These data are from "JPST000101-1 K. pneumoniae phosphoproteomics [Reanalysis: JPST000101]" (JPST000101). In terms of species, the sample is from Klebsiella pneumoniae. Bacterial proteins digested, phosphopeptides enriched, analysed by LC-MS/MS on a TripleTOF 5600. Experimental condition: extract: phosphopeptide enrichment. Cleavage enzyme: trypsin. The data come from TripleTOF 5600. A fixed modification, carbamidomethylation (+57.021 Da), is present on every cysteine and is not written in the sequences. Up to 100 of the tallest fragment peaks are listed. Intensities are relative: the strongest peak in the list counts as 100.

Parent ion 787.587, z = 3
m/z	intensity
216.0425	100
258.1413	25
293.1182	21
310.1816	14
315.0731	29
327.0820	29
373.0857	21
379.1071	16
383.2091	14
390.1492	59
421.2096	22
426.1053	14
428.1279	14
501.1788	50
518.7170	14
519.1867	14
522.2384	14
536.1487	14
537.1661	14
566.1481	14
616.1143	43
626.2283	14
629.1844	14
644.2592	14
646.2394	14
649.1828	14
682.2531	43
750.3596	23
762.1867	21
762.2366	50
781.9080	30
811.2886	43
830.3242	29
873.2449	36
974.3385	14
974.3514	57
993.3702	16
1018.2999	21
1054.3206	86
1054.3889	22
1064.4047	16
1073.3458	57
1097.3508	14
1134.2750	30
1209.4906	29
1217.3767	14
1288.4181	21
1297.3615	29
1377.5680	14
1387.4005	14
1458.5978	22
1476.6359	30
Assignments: y2 = 390.1492, y3 = 519.1867, y4 = 682.2531, y5 = 811.2886, y6 = 974.3514, y7 = 1217.3767, y8 = 1288.4181, b7 = 830.3242, b8 = 1073.3458, b8^2 = 537.1661, b10 = 1387.4005, y3-H2O = 501.1788, b4-H2O = 383.2091, b5-H2O = 626.2283, parent-NH3^3 = 781.9080, immonium Y(ph) = 216.0425
Peptide candidates:
1. ASNKY[Phospho]GEY[Phospho]AY[Phospho]YEYEY[Phospho]K: very low
2. AS[Phospho]NKYGEY[Phospho]AY[Phospho]YEYEY[Phospho]K: very low
3. AS[Phospho]NKY[Phospho]GEYAY[Phospho]YEYEY[Phospho]K: very low
4. AS[Phospho]NKYGEY[Phospho]AYY[Phospho]EYEY[Phospho]K: very low